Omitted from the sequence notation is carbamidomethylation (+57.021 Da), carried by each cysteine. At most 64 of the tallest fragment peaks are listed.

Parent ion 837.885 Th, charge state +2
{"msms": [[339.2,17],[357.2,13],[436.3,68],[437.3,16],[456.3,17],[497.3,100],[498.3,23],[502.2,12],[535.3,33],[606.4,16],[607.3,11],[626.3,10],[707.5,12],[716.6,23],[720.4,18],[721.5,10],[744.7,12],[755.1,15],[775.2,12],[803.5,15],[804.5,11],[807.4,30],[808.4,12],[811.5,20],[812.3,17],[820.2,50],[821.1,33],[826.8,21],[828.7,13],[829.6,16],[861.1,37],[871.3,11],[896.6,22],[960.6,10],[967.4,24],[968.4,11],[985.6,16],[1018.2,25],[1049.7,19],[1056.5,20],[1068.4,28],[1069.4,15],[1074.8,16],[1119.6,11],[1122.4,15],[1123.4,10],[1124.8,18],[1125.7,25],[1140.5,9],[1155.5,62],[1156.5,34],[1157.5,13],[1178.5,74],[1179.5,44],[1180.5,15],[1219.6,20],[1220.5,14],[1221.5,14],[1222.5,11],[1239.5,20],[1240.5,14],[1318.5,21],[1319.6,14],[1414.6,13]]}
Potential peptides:
1. ENLYSTCSNAVFNR [probable, 90%]
Mods: only the fixed ones; Calculated monoisotopic mass: 1673.7468 Da; Intensity explained: 39%; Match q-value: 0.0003; Protein match: Fibropellin-1 (A0A8W8JHD7); Protein's organism: Magallana gigas
Annotated peaks: 339.2 = b3-H2O | 357.2 = b3 | 436.3 = y3 | 437.3 = y3 13C | 502.2 = b4-H2O | 535.3 = y4 | 606.4 = y5 | 607.3 = b5 | 716.6 = y12^2 | 720.4 = y6 | 721.5 = y6 13C | 807.4 = y7 | 808.4 = y7 13C | 967.4 = y8 | 968.4 = y8 13C | 1068.4 = y9 | 1122.4 = b10-H2O | 1140.5 = b10 | 1155.5 = y10 | 1156.5 = y10 13C | 1239.5 = b11 | 1240.5 = b11 13C | 1318.5 = y11 | 1319.6 = y11 13C | 1414.6 = y12-NH3

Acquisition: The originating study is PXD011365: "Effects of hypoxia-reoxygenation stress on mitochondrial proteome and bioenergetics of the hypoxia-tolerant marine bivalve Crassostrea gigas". The sample is from Magallana gigas. The study asks how hypoxia-reoxygenation stress changes mitochondrial function and the mitochondrial proteome and phosphoproteome of the hypoxia-tolerant Pacific oyster. Gill mitochondria from oysters exposed to normoxia (control), 24 h hypoxia, or hypoxia followed by 1 h reoxygenation were analysed. Total mitochondrial proteome (n=3 per condition) and phosphoprotein-enriched fractions (n=5 per condition) were measured. Experimental condition: material: gill mitochondria; extract: phosphoprotein-enriched mitochondrial proteins. Protein digestion was performed with trypsin. Peptide fragmentation: CID. Fragment masses are of low resolution, good to about 0.5 m/z.